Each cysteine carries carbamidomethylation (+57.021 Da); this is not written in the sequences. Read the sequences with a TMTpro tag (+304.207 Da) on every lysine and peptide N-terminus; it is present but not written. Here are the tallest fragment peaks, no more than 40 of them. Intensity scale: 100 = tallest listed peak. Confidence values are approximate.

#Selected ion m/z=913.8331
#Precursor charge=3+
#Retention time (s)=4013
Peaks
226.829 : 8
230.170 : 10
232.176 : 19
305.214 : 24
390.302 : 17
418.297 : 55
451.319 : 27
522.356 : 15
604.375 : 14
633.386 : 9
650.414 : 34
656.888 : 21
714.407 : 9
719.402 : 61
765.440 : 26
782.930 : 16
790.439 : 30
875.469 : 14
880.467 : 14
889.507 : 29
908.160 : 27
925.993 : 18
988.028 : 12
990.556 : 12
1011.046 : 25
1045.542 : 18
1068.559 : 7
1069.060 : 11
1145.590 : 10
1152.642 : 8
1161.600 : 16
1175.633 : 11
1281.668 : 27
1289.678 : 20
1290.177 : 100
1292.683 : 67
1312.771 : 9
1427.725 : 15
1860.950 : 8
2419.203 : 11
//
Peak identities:
mz,ion
451.319,y1 +K
522.356,y2 +A
650.414,y3 +Q
765.440,y4 +D
880.467,y5 +D
1312.771,y6 +K
656.888,y6²⁺
714.407,y7²⁺ +D
782.930,y8²⁺ +H
875.469,y10²⁺ +GQ
925.993,y11²⁺ +T
1011.046,y13²⁺ +AV
1068.559,y14²⁺ +D
1161.600,y15²⁺ +W
418.297,b1 +L
604.375,b2 +W
719.402,b3 +D
790.439,b4 +A
889.507,b5 +V
990.556,b6 +T
1175.633,b8 +GQ
1427.725,b10 +HD
988.028,b12²⁺ +KD
1045.542,b13²⁺ +D
633.386,y3-NH3
390.302,a1
908.160,parent-NH3³⁺
305.214,tag ion
1069.060,y14²⁺ iso1
Best match: LWDAVTGQHDKDDQAK
Confidence: very strong
Alternative assignments: nothing close
Mods: only the fixed ones | Explained intensity: 68% | Bond coverage: 14 of 15 | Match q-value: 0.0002

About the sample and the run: The digesting enzyme was trypsin. Which instrument? Orbitrap Fusion Lumos.